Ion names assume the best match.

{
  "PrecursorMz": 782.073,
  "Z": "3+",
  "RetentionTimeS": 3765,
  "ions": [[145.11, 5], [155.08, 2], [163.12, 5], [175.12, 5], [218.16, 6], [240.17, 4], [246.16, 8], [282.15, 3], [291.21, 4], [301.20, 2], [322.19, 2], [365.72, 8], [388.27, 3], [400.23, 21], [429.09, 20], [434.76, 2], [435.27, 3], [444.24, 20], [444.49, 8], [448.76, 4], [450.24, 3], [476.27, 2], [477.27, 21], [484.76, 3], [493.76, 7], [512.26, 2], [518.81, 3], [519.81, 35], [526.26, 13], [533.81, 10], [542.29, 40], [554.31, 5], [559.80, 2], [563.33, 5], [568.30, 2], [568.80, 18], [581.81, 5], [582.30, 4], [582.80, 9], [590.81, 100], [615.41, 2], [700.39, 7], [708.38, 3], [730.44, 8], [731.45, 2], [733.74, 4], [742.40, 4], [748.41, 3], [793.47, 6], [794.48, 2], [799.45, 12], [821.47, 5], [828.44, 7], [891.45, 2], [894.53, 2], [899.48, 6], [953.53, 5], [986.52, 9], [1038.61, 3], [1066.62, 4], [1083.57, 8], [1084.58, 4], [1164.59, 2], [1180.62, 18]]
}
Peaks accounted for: 175.12 -> y1, 322.19 -> y2, 435.27 -> y3, 563.33 -> y4, 700.39 -> y5, 828.44 -> y7, 899.48 -> y8, 450.24 -> y8(2+), 986.52 -> y9, 493.76 -> y9(2+), 1083.57 -> y10, 542.29 -> y10(2+), 1180.62 -> y11, 590.81 -> y11(2+), 246.16 -> b1, 615.41 -> b3, 730.44 -> b4, 365.72 -> b4(2+), 526.26 -> b7(2+), 1164.59 -> b8, 582.80 -> b8(2+), 891.45 -> b15(2+), 484.76 -> y9-H2O(2+), 581.81 -> y11-H2O(2+), 582.30 -> y11-NH3(2+), 799.45 -> b5-H3PO4, 400.23 -> b5-H3PO4(2+), 448.76 -> b6-H3PO4(2+), 953.53 -> b7-H3PO4, 477.27 -> b7-H3PO4(2+), 1066.62 -> b8-H3PO4, 533.81 -> b8-H3PO4(2+), 218.16 -> a1, 155.08 -> int(PG), 282.15 -> int(PPS), 145.11 -> cleaved tag, 731.45 -> b4+i, 1084.58 -> y10+i
Proposed peptide: [iTRAQ4plex]-TPK[iTRAQ4plex]DS[Phospho]PGIPPSAGAHQLFR, 0.99
Modifications: an iTRAQ 4-plex tag on the N-terminus, an iTRAQ 4-plex tag on K3 and phosphorylation on S5; Calculated mass: 2343.1980 Da; Protein's organism: Homo sapiens; Neutral mass: 2343.197 Da

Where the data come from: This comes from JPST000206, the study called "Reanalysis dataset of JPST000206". Organism: Homo sapiens. Conditions of this sample: strain: HCT116; material: cells; extract: IMAC phosphopeptide enrichment; itraq mix: metastatic clone (116, 117) and non-metastatic parent clone (114, 115). Proteins were cut into peptides with trypsin. For these measurements the instrument was LTQ Orbitrap Velos.